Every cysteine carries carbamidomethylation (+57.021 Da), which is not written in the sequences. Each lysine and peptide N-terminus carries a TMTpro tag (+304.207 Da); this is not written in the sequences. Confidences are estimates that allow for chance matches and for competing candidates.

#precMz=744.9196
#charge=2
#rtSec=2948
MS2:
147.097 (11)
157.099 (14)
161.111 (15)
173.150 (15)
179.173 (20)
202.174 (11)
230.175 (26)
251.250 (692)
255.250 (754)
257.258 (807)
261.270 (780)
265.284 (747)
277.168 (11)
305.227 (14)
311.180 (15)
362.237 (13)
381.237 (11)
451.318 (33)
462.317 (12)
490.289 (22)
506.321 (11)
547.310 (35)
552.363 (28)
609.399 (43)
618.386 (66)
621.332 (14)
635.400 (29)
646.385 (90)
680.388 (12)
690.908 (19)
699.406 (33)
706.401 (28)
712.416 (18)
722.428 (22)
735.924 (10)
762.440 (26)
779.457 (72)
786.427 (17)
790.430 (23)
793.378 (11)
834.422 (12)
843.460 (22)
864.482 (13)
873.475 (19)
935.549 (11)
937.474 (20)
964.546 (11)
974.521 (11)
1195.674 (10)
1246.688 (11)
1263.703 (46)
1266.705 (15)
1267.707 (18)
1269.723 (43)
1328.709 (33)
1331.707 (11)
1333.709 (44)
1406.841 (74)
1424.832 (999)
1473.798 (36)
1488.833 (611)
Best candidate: GGAGVGSM(+15.99)TK
Confidence: highly likely
Not ruled out: none close
Precursor mass error: -1.1 ppm
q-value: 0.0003
Organism: Cricetulus griseus
Matched peaks: {"362.237": "b1", "451.318": "y1", "490.289": "b3", "547.310": "b4", "552.363": "y2", "618.386": "a5", "635.400": "y3-CH4SO", "646.385": "b5", "699.406": "y3", "735.924": "parent-H2O 2+", "762.440": "a7", "779.457": "y5-CH4SO", "786.427": "y4", "790.430": "b7", "843.460": "y5", "873.475": "b8-CH4SO", "935.549": "y7-CH4SO", "937.474": "b8", "974.521": "b9-CH4SO", "1488.833": "parent"}

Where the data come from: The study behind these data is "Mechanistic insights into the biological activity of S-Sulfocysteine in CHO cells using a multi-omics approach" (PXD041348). The sample analysed here came from Cricetulus griseus. Proteolytic enzyme: trypsin. The mass spectrometer was timsTOF Pro.